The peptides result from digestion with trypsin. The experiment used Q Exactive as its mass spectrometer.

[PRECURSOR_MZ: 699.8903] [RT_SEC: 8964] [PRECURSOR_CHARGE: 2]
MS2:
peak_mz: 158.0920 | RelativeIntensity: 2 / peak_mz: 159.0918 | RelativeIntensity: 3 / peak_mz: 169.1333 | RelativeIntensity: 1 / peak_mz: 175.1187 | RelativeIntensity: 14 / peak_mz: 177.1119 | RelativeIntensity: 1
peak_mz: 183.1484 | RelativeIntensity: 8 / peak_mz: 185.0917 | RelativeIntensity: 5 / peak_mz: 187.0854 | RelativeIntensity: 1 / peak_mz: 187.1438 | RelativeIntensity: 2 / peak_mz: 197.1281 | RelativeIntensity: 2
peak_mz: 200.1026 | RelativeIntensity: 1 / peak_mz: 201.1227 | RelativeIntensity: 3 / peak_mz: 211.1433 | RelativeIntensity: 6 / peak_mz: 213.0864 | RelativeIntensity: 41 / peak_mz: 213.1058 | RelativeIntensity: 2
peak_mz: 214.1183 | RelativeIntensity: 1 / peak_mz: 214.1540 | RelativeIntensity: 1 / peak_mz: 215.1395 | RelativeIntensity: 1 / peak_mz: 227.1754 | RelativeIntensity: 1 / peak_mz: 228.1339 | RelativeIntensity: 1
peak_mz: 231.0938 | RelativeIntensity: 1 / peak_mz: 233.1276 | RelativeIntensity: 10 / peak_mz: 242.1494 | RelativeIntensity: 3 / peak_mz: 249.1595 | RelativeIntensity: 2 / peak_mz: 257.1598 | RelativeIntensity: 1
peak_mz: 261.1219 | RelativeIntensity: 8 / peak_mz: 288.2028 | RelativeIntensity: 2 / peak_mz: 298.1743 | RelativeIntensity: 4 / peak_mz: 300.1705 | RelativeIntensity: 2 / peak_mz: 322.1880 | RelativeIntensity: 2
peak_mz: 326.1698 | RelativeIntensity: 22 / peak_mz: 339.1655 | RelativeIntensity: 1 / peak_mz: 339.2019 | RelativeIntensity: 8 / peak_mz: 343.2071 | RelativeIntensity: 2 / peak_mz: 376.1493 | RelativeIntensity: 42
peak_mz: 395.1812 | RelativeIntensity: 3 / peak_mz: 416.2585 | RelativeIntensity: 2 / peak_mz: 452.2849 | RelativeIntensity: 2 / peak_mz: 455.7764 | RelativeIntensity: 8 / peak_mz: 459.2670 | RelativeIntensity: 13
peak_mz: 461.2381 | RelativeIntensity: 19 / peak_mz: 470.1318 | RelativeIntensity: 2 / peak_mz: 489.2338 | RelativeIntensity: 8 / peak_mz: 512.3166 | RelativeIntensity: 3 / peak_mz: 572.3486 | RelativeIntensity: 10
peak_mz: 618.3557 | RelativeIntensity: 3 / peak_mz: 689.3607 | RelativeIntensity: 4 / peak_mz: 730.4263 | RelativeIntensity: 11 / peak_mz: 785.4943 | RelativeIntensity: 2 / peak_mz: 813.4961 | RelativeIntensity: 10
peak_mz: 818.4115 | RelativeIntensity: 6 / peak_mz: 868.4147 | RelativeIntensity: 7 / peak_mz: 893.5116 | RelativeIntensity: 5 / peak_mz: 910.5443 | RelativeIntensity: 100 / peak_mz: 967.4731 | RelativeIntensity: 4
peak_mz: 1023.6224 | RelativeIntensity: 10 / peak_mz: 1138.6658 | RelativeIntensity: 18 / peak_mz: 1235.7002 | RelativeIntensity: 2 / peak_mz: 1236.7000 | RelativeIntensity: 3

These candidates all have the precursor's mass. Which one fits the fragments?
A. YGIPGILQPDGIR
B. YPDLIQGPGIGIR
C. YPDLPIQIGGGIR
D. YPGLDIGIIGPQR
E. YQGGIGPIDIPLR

Best fit: C
Counting the matched b and y ions gives 4 for A, 12 for B, 15 for C, 5 for D and 4 for E.

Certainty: confident
Ion assignments:
- y1-NH3, 158.0920
- y1, 175.1187
- internal LP-CO, 183.1484
- internal PD-CO, 185.0917
- internal LP, 211.1433
- internal PD, 213.0864
- internal IQ-CO, 214.1540
- internal IGG, 228.1339
- a2, 233.1276
- internal IQ, 242.1494
- b2, 261.1219
- y2, 288.2028
- internal PDL, 326.1698
- internal PIQ, 339.2019
- b3, 376.1493
- internal LPIQ, 452.2849
- y9^2, 455.7764
- y5, 459.2670
- a4, 461.2381
- b4, 489.2338
- y10^2, 512.3166
- y6, 572.3486
- y12^2, 618.3557
- y8, 813.4961
- y9-NH3, 893.5116
- y9, 910.5443
- y10, 1023.6224
- y11, 1138.6658
- y12, 1235.7002
- y12 13C, 1236.7000